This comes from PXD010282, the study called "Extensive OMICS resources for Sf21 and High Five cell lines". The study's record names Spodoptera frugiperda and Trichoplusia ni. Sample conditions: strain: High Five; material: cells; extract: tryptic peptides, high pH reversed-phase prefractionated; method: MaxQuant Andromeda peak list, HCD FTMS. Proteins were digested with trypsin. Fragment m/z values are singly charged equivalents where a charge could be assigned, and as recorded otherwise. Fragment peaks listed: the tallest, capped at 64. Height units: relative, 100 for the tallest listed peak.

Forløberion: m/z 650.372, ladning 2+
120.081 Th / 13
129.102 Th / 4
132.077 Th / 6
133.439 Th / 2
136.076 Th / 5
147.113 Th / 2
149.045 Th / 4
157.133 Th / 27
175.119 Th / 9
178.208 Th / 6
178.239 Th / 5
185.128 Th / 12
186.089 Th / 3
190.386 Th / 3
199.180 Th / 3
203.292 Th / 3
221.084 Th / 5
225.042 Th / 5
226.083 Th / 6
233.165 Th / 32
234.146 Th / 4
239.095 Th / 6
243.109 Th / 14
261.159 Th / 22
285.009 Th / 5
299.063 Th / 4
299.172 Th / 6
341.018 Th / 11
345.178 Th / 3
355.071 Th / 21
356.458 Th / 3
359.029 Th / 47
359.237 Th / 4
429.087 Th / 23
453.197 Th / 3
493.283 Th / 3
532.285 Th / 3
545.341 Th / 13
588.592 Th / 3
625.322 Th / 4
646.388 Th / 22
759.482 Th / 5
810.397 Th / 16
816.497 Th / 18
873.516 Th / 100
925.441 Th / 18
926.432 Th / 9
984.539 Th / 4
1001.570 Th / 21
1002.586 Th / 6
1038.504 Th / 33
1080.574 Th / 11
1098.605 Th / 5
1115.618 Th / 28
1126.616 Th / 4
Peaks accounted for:
* 175.119 = y1 +R
* 359.237 = y3 +AL
* 545.341 = y5 +SV
* 646.388 = y6 +T
* 816.497 = y8 +GL
* 873.516 = y9 +G
* 1001.570 = y10 +Q
* 1115.618 = y11 +N
* 185.128 = b2 +AI
* 299.172 = b3 +N
* 984.539 = y10-NH3
* 157.133 = a2
* 186.089 = internal QG
* 243.109 = internal NQ
Sequence: AINQGGLTSVALR
Assignment confidence: 0.99
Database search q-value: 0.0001; Measured neutral mass: 1298.729 Da; Order not fixed by the main ion series: A1-I2, G6-L7, S9-V10, A11-L12